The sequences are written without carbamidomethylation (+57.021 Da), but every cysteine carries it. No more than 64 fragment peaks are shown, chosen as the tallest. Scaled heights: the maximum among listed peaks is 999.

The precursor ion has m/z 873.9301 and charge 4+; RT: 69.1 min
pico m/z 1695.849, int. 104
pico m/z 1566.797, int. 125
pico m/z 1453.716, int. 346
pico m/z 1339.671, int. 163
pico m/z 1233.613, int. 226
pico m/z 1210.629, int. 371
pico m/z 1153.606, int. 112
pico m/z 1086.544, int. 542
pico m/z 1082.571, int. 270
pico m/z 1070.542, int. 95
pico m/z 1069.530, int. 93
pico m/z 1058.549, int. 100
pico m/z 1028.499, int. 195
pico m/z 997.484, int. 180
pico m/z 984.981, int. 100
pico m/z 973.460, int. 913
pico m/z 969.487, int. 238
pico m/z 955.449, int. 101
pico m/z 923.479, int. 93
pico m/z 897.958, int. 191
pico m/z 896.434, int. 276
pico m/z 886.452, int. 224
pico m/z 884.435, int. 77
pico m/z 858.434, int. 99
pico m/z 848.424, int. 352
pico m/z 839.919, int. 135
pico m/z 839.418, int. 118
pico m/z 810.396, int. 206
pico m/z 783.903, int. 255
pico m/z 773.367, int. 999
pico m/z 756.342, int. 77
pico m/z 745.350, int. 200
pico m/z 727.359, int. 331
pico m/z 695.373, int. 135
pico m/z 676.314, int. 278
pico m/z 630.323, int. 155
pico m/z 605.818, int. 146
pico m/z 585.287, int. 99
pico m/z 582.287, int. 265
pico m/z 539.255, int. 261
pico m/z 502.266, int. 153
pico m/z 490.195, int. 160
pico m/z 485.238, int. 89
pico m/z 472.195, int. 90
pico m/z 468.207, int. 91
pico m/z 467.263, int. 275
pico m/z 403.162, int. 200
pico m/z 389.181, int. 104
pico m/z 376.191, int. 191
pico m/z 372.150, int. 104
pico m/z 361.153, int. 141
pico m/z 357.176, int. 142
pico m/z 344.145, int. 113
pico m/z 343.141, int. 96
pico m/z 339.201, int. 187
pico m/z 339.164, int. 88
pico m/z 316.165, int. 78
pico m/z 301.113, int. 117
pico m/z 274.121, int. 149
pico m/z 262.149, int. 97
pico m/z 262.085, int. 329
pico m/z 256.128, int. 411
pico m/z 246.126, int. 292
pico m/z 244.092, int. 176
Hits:
1. YPQLQDLDLFVSCVEINEGALMLPHYNSRA (prob. 90%)
Modifications: only the fixed ones | Elemental formula: C155H238N40O48S2 | Monoisotopic mass: 3491.6854 Da | Intensity explained: 31% | Backbone bonds with an ion: 8 of 29 | Observed mass: 3491.691 Da | Order not shown by the fragments: Y1-Q3, V11-A30
Fragment ions: 301.113 = int. NEG, 316.165 = int. ALM, 339.201 = int. PQL, 344.145 = int. DLD, 357.176 = int. LQD, 372.150 = int. NEGA, 389.181 = b3, 467.263 = int. PQLQ, 485.238 = b4-NH3, 502.266 = b4, 582.287 = int. PQLQD, 630.323 = b5, 695.373 = int. PQLQDL, 745.350 = b6, 858.434 = b7, 955.449 = b8-H2O, 973.460 = b8, 1058.549 = a9, 1086.544 = b9, 1233.613 = b10

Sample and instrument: Protease used: trypsin. Spectra were acquired by HCD fragmentation.